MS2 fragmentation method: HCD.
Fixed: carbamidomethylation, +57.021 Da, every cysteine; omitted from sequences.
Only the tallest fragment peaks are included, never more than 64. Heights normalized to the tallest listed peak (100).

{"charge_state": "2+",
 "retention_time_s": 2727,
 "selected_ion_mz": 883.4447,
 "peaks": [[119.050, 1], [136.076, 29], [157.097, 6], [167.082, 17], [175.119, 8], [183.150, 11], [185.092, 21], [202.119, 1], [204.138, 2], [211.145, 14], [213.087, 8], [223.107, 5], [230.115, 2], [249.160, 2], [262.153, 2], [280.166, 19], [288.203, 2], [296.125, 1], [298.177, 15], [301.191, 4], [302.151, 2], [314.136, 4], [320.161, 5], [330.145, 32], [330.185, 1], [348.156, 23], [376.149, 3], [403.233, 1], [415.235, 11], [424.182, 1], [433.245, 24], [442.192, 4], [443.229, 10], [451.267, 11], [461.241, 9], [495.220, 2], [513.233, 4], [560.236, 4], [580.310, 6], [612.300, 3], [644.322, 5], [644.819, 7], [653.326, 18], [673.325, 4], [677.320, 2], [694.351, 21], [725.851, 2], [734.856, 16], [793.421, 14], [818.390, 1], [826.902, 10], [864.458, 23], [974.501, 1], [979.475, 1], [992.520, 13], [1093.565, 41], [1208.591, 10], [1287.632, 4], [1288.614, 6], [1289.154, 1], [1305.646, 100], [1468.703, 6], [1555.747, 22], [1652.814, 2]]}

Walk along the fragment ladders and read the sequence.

With a charge of 2+, the precursor at m/z 883.4447 amounts to 1764.875 Da as a neutral molecule.

Here is the y series, read from the C-terminus and starting from water plus a proton (19.018):
y1 175.119: +156.101 = R
y2 288.203: +113.084 = L/I
y3 451.267: +163.064 = Y
y4 580.310: +129.043 = E
y5 694.351: +114.041 = N
y6 793.421: +99.070 = V
y7 864.458: +71.037 = A
y8 992.520: +128.062 = Q
y9 1093.565: +101.045 = T
y10 1208.591: +115.026 = D
y11 1305.646: +97.055 = P
y12 1468.703: +163.057 = Y
y13 1555.747: +87.044 = S
Subtracting the last y ion from MH+: 210.14 = a gap that fits L/I + P (order open)

b series (read from the N-terminus; start 1.007, a proton):
b2 211.145: +210.138 = a gap that fits L/I + P (order open)
b3 298.177: +87.032 = S
b4 461.241: +163.064 = Y
b6 673.325: +212.084 = a gap that fits D + P (order open)

Combined: {210.138}SYPDTQAVNEYLR. These steps give only the mass of each gap. Mass does not tell L from I, so L stands for either.

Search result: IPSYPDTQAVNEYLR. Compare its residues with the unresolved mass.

210.138 Da is IP, whose residues add up to 210.137.
The whole peptide comes to 1764.868 Da, against 1764.875 measured.

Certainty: 99%
Annotated peaks: imm. Y = 136.08, internal-PS-CO = 157.10, internal-PS-H2O = 167.08, y(1) = 175.12, a(2) = 183.15, internal-PS = 185.09, internal-TQ-CO = 202.12, b(2) = 211.15, internal-PD = 213.09, internal-TQ = 230.12, b(3)-H2O = 280.17, y(2) = 288.20, internal-PDT-H2O = 296.13, b(3) = 298.18, internal-PDT = 314.14, internal-PSY-H2O = 330.15, internal-PSY = 348.16, internal-YPD = 376.15, a(4) = 433.25, internal-PDTQ = 442.19, b(4)-H2O = 443.23, y(3) = 451.27, b(4) = 461.24, internal-PDTQA = 513.23, internal-PSYPD = 560.24, y(4) = 580.31, internal-PDTQAV = 612.30, y(11)-H2O²⁺ = 644.32, y(11)-NH3²⁺ = 644.82, y(11)²⁺ = 653.33, b(6) = 673.33, y(5)-NH3 = 677.32, y(5) = 694.35, y(12)-H2O²⁺ = 725.85, y(12)²⁺ = 734.86, y(6) = 793.42, y(14)-NH3²⁺ = 818.39, y(14)²⁺ = 826.90, y(7) = 864.46, y(8)-H2O = 974.50, y(8) = 992.52, y(9) = 1093.57, y(10) = 1208.59, y(11)-H2O = 1287.63, y(11)-NH3 = 1288.61, y(11) = 1305.65, y(12) = 1468.70, y(13) = 1555.75